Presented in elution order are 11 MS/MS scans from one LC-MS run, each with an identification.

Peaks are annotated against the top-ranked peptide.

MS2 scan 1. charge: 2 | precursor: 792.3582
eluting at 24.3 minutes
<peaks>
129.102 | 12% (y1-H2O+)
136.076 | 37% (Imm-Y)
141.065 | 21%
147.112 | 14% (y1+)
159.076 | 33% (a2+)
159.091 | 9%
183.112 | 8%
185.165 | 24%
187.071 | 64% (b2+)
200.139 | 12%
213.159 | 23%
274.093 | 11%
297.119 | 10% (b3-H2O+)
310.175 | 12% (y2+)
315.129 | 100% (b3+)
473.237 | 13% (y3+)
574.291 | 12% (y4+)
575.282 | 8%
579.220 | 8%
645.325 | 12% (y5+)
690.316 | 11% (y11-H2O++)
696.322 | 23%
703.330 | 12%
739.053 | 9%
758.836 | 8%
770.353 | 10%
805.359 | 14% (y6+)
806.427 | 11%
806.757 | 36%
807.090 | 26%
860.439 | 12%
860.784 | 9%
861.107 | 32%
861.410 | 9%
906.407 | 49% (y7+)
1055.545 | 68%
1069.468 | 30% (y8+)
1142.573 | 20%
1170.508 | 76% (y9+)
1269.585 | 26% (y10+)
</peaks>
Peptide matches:
* GEQVTYTC[+57.0215]ATYYK, probability 99%
Monoisotopic mass: 1582.6974 Da
Backbone bonds with an ion: 11 of 12
Precursor neutral mass: 1582.702 Da
Residues the ladder does not order: G1-E2

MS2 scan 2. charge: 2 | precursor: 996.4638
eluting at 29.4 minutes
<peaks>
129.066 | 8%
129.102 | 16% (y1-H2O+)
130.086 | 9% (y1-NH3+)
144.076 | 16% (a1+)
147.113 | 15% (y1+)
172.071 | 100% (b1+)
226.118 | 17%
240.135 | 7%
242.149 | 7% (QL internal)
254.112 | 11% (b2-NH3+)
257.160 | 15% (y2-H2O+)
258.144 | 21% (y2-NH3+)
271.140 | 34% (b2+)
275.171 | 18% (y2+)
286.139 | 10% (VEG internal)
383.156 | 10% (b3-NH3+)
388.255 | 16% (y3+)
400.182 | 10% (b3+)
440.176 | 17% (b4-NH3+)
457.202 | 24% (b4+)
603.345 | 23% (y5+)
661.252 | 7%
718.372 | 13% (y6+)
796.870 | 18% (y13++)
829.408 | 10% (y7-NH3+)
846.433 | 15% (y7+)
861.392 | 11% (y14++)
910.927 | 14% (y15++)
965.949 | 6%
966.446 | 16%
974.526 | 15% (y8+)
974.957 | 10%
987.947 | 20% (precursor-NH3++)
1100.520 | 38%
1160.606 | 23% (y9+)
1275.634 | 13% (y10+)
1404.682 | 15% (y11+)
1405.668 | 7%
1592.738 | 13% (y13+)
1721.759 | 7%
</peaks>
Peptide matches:
* [+43.0058]-QVEGMEDWKQDSQLQK, probability 99%
Monoisotopic mass: 1990.9055 Da
Backbone bonds with an ion: 14 of 15
Precursor neutral mass: 1990.913 Da
Residues the ladder does not order: S12-Q13

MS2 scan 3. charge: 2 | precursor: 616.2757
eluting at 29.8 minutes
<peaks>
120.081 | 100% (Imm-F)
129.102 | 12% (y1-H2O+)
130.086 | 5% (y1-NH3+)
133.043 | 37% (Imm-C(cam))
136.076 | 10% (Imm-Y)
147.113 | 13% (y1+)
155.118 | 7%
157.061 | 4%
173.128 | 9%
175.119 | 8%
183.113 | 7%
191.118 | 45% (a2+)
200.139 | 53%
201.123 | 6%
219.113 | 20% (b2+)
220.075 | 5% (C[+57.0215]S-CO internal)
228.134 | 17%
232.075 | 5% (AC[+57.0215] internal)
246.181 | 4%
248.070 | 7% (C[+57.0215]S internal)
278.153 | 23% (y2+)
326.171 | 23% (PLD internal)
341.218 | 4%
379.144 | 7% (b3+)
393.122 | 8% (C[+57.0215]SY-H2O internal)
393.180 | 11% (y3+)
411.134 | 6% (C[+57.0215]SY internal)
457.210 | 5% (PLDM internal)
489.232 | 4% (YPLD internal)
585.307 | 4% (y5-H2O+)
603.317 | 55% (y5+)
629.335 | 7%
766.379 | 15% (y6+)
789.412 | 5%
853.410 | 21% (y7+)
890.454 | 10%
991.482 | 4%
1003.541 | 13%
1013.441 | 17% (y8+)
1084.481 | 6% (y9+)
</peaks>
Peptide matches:
* FAC[+57.0215]SYPLDMK, probability 99%
Monoisotopic mass: 1230.5413 Da
Backbone bonds with an ion: 8 of 9
Precursor neutral mass: 1230.537 Da
Residues the ladder does not order: P6-L7

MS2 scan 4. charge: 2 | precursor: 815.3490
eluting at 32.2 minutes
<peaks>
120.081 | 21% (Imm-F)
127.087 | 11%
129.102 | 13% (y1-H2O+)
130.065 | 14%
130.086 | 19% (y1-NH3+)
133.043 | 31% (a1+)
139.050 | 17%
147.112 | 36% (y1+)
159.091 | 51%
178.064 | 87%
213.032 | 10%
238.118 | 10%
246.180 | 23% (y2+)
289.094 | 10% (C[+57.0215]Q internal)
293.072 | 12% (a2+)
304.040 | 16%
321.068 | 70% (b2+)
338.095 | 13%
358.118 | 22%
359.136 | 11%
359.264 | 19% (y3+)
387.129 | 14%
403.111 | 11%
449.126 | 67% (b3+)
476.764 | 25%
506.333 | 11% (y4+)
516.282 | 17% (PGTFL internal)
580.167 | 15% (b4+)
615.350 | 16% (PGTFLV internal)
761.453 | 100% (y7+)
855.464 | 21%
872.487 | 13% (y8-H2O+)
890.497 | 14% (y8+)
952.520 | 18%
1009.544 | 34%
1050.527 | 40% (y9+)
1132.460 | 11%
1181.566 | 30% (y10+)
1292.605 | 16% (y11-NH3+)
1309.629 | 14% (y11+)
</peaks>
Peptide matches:
* C[+57.0215]C[+57.0215]QMC[+57.0215]EPGTFLVK, probability 99%
Monoisotopic mass: 1628.6819 Da
Backbone bonds with an ion: 9 of 12
Precursor neutral mass: 1628.683 Da
Residues the ladder does not order: P7-T9

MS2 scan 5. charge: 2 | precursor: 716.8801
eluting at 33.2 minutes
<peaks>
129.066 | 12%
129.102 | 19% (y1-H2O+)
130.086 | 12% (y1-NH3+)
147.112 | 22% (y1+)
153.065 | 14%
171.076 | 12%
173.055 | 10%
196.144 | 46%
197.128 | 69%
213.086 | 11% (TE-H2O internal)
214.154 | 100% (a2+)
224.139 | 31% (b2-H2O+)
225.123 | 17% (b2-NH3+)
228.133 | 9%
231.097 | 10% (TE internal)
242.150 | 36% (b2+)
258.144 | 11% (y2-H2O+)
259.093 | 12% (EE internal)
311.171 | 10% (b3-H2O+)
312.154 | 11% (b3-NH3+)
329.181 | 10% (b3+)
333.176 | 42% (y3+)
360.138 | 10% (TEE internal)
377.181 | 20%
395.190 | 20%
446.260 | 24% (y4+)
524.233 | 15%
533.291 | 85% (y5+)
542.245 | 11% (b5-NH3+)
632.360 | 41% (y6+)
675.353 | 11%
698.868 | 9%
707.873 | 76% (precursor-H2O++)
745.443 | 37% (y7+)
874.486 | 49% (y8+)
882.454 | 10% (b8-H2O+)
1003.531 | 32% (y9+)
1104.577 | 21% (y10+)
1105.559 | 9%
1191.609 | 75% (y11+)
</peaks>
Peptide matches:
* QLSTEELVSLGEK, probability 99%
Monoisotopic mass: 1431.7457 Da
Backbone bonds with an ion: 10 of 12
Precursor neutral mass: 1431.746 Da
Residues the ladder does not order: Q1-L2, G11-E12

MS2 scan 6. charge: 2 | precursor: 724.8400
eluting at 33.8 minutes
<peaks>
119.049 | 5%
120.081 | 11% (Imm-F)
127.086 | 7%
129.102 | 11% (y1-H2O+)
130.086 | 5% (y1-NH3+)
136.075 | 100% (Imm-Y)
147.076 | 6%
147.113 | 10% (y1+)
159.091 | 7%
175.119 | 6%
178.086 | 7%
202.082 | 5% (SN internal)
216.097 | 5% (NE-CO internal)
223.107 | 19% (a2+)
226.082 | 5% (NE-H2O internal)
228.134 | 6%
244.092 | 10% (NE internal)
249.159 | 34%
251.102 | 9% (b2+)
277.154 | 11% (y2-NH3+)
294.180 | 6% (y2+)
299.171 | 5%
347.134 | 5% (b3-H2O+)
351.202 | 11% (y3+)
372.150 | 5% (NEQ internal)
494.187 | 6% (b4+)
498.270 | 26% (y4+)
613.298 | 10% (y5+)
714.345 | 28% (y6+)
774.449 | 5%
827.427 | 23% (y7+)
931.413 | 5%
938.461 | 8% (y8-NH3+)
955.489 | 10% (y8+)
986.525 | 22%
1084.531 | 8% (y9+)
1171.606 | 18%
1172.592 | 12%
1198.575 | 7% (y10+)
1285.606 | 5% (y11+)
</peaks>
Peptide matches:
* YSNEQITDFGFK, probability 99%
Monoisotopic mass: 1447.6620 Da
Backbone bonds with an ion: 11 of 11
Precursor neutral mass: 1447.665 Da
Residues the ladder does not order: none

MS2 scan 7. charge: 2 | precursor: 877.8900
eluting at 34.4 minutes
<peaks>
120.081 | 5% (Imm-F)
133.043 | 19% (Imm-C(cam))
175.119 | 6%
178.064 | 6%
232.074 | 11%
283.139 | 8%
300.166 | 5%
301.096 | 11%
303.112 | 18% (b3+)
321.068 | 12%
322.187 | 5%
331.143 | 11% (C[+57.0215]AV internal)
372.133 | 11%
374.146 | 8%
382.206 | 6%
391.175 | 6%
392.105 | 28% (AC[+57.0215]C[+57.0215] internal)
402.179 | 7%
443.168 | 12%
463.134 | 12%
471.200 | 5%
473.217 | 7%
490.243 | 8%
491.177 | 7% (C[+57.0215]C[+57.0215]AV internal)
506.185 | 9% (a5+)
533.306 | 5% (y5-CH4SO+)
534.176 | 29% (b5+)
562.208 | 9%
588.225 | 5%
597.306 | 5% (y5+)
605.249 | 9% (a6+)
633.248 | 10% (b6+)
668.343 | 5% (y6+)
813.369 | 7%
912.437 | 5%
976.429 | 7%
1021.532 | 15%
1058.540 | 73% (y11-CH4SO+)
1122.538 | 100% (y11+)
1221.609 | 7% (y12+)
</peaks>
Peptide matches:
* AAC[+57.0215]C[+57.0215]AVPGGGWAM[+15.9949]GFVK, probability 90%
Monoisotopic mass: 1753.7739 Da
Backbone bonds with an ion: 5 of 16
Precursor neutral mass: 1753.765 Da
Residues the ladder does not order: A1-C3, C4-A5, P7-W11, M13-K17

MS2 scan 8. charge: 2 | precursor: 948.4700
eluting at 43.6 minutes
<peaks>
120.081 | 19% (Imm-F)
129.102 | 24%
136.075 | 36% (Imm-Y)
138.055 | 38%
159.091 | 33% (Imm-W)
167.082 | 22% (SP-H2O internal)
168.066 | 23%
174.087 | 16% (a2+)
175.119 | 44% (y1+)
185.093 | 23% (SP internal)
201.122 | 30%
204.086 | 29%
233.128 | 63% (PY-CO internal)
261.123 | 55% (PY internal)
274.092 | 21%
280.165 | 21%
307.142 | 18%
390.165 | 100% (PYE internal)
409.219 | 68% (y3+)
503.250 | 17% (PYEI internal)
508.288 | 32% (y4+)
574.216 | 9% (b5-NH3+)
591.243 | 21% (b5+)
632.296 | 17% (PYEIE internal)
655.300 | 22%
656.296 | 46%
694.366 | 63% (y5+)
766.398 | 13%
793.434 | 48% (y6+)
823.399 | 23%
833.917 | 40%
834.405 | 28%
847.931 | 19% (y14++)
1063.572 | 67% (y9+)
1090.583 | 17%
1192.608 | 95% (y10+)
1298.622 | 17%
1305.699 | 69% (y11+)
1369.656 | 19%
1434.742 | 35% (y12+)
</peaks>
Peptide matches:
* NSPYEIENGVVWVSFR, probability 99%
Monoisotopic mass: 1894.9214 Da
Backbone bonds with an ion: 10 of 15
Precursor neutral mass: 1894.925 Da
Residues the ladder does not order: N1-S2, P3-Y4, N8-V10, S14-F15

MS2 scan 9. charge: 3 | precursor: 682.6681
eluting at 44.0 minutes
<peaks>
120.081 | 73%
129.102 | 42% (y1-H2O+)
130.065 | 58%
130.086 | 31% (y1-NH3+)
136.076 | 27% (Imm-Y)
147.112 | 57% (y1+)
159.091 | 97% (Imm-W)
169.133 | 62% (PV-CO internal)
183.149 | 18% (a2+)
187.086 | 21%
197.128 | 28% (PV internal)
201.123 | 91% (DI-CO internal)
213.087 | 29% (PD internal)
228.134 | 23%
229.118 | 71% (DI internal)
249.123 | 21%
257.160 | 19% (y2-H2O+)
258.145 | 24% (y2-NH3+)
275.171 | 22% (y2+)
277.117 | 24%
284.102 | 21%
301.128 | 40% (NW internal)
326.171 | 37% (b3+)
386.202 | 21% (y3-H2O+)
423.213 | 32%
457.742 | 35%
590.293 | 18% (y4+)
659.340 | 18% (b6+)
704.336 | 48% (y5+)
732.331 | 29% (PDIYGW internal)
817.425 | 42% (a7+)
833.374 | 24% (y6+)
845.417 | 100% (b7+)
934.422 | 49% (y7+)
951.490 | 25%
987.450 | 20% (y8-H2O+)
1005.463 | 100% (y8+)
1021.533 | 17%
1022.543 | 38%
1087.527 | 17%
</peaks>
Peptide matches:
* LPDIYGWPVATENWEQK, probability 99%
Monoisotopic mass: 2044.9894 Da
Backbone bonds with an ion: 10 of 16
Precursor neutral mass: 2044.982 Da
Residues the ladder does not order: L1-D3, I4-G6, P8-V9, W14-E15

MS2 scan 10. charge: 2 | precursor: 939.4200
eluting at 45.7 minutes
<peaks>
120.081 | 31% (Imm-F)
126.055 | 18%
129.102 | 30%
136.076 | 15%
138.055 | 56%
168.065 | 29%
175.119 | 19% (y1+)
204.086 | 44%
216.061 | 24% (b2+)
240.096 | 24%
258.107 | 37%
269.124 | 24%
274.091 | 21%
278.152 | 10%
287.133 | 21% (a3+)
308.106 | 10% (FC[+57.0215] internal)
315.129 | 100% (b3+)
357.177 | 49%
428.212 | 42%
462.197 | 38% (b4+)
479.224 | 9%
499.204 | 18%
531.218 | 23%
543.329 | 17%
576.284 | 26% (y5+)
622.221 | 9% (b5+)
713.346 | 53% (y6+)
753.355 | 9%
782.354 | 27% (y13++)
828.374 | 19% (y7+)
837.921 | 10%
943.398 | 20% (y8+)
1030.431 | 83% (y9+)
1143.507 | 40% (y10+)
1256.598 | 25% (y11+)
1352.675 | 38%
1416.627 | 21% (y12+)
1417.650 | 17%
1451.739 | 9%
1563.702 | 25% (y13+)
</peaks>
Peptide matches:
* [+43.0058]-DGVFC[+57.0215]LLSDDHGASWR, probability 99%
Monoisotopic mass: 1876.8162 Da
Backbone bonds with an ion: 11 of 15
Precursor neutral mass: 1876.825 Da
Residues the ladder does not order: D1-G2, G12-W15

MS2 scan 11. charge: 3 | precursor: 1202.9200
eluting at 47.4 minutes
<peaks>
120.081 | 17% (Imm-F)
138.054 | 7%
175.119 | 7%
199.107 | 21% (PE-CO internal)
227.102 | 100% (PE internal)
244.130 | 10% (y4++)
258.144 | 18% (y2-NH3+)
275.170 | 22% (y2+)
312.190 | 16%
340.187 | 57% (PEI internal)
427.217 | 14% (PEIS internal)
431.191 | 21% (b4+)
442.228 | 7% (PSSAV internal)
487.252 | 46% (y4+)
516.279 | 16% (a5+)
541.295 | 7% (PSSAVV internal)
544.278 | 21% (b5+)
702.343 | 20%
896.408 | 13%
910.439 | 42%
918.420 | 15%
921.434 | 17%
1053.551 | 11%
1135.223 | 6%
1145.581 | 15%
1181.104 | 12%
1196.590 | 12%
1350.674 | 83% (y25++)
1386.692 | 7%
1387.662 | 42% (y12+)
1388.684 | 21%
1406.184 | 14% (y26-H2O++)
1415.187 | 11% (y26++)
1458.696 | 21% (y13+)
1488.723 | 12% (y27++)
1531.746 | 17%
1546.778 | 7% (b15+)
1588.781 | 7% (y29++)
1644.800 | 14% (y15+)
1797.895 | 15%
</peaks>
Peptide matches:
* GFPEISFQ[+0.9840]PSSAVVVTWESVAPYQGPSRDPDQK, probability 90%
Monoisotopic mass: 3605.7314 Da
Backbone bonds with an ion: 11 of 32
Precursor neutral mass: 3605.738 Da
Residues the ladder does not order: G1-E4, P9-V15, T16-E18, S19-V20, P22-D29, P30-D31, Q32-K33

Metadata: In terms of species, the sample is from Homo sapiens. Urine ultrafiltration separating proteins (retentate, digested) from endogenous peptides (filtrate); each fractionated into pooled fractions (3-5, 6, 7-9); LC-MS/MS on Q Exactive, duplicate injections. The experiment used HCD for fragmentation.